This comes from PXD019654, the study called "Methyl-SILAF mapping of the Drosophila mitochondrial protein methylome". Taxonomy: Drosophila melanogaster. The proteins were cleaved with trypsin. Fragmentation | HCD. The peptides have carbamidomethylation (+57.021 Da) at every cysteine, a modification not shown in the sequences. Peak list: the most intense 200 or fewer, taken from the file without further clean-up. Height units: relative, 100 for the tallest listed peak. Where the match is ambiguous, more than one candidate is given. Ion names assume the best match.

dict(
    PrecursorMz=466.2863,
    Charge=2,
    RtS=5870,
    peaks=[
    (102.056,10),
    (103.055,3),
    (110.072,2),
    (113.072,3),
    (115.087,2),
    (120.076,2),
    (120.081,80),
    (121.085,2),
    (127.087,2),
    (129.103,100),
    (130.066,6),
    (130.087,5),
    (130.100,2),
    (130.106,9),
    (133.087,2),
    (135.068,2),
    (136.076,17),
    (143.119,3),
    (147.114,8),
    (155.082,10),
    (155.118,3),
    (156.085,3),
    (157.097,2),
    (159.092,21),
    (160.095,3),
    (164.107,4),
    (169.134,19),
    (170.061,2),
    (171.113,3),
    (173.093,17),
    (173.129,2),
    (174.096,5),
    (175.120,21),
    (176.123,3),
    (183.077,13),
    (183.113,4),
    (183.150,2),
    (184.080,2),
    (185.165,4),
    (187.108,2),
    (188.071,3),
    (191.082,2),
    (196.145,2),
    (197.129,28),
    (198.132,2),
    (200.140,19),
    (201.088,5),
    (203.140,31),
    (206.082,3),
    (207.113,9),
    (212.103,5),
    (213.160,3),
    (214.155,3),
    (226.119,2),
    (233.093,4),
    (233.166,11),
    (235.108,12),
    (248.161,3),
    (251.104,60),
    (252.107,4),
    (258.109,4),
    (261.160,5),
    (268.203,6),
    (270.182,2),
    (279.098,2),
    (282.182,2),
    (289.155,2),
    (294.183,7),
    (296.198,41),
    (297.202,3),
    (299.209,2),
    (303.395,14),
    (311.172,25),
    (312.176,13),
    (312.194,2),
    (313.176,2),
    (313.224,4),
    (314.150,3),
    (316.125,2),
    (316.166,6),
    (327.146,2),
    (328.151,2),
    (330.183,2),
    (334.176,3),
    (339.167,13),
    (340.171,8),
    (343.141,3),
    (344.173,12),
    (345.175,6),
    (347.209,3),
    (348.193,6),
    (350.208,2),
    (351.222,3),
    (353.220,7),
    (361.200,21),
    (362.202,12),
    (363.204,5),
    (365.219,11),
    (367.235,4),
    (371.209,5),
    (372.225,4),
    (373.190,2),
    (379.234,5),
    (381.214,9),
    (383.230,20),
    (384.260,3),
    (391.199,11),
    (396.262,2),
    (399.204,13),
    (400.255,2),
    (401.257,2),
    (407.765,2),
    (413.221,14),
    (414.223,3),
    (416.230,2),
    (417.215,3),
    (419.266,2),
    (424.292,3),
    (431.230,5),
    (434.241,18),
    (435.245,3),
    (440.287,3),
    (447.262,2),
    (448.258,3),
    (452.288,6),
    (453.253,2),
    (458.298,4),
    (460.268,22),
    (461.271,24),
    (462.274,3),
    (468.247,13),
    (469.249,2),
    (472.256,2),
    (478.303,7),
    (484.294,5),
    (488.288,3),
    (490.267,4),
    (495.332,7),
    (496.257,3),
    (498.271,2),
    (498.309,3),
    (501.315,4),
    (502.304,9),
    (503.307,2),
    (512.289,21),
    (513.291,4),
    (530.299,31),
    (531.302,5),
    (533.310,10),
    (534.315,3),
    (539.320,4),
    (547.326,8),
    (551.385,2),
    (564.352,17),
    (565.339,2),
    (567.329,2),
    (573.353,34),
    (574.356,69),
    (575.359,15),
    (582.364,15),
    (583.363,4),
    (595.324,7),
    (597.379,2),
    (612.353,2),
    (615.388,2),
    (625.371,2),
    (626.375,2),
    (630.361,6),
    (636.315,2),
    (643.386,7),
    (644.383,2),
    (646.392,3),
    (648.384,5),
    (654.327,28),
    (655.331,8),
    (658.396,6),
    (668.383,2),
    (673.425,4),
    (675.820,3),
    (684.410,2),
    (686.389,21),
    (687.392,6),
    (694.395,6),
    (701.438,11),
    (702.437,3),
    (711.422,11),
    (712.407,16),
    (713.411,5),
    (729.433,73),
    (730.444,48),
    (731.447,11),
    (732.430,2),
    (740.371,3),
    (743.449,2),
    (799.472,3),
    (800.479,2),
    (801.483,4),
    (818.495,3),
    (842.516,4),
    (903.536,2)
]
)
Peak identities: 203.140 y2 | 350.208 y3 | 732.430 y7 | 200.140 b2 | 396.262 b4 | 495.332 b5 | 582.364 b6 | 729.433 b7 | 365.219 b7^2 | 842.516 b8 | 183.113 b2-17 | 379.234 b4-17 | 478.303 b5-17 | 564.352 b6-18 | 565.339 b6-17 | 711.422 b7-18 | 712.407 b7-17 | 701.438 a7 | 296.198 int(PVV) | 316.166 int(VSF-18) | 330.183 int(SFI-18) | 334.176 int(VSF) | 348.193 int(SFI) | 383.230 int(PVVS) | 424.292 int(KPVV) | 447.262 int(VSFI) | 530.299 int(PVVSF) | 643.386 int(PVVSFI) | 120.081 F immonium | 121.085 F immonium iso1 | 297.202 int(PVV) iso1 | 531.302 int(PVVSF) iso1 | 583.363 b6 iso1 | 702.437 a7 iso1 | 713.411 b7-17 iso1
First choice: AKPVVSFIA [fairly high]
Modifications: none
Intensity explained: 27%
Bonds covered: 6 of 8
Organism: Drosophila melanogaster
Measured neutral mass: 930.558 Da
Cleavage: one end was not made by the enzyme